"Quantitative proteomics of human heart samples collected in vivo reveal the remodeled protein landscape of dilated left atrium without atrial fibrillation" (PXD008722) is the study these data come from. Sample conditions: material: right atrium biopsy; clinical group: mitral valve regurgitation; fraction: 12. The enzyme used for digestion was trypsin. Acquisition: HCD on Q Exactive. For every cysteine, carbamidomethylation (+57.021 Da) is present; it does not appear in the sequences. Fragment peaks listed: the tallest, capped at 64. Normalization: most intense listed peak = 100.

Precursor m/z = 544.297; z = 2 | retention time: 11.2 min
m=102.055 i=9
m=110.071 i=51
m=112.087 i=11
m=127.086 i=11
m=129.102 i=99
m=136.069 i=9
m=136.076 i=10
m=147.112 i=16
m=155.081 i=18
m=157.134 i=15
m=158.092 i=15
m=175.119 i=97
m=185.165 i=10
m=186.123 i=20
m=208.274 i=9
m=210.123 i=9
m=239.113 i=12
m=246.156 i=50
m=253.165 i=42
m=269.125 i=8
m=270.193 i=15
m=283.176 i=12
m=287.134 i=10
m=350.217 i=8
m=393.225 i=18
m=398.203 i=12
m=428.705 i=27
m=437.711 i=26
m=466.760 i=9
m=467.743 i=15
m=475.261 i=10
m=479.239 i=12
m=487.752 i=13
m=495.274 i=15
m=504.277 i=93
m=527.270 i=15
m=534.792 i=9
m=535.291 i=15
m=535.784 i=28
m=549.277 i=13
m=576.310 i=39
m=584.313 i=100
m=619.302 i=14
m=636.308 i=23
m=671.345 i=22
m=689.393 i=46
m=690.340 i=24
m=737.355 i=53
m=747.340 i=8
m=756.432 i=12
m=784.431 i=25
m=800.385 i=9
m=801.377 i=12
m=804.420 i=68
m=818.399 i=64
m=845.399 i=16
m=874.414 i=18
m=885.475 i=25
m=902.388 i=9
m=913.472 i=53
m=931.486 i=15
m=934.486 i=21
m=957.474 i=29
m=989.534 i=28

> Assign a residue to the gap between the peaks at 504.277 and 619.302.
A difference of 115.025 is observed; it matches aspartate (D), residue mass 115.027.

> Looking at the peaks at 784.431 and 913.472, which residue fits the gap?
The interval measures 129.041 and matches glutamate (E), residue mass 129.043.

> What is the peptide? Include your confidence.
1. IRQADSLER (confident, 99%)

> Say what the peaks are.
imm(E) at 102.055, imm(R-NH3) at 112.087, y1-NH3 at 158.092, y1 at 175.119, b2-NH3 at 253.165, b2 at 270.193, y2-NH3 at 287.134, y8-NH3++ at 479.239, y8++ at 487.752, y4 at 504.277, precursor-H2O++ at 535.291, precursor-NH3++ at 535.784, b5 at 584.313, y5 at 619.302, b6 at 671.345, y6 at 690.340, a7 at 756.432, b7 at 784.431, y7-H2O at 800.385, y7-NH3 at 801.377, y7 at 818.399, a8 at 885.475, b8 at 913.472, y8-NH3 at 957.474

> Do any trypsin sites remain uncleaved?
1 missed: after R2.

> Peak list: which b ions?
b2, b5, b6, b7 and b8.

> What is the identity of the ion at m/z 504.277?
The peak at m/z 504.277 comes from y4, that is, the last 4 residues (SLER), charge 1+.